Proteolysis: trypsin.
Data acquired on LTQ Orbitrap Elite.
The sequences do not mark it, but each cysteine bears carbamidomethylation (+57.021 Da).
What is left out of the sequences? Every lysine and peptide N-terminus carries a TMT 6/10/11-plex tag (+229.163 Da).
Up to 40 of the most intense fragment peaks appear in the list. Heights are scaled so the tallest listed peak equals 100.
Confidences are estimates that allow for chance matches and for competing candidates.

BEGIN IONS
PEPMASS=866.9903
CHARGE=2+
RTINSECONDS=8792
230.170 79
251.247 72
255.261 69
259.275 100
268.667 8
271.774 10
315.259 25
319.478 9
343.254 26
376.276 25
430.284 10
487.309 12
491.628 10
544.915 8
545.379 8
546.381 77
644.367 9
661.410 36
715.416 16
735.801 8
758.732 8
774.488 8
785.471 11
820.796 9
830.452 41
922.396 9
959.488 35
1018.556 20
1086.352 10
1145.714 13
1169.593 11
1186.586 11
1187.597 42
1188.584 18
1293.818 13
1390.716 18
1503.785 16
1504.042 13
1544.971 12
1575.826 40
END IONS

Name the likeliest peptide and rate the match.
- ISGLDDEIN(+0.98)GLK - firm

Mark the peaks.
* 230.17 = cleaved tag
* 315.26 = a1
* 343.25 = b1
* 376.28 = y1
* 430.28 = b2
* 487.31 = b3
* 546.38 = y3
* 661.41 = y4
* 715.42 = b5
* 774.49 = y5
* 830.45 = b6
* 959.49 = b7
* 1018.56 = y7
* 1169.59 = b9-18
* 1187.60 = b9
* 1390.72 = y11

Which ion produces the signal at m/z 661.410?
The peak at m/z 661.410 is assigned to y4, which represents the last 4 residues (NGLK), charge 1+.

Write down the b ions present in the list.
b1, b2, b3, b5, b6, b7 and b9.

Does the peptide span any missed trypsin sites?
Count: 0.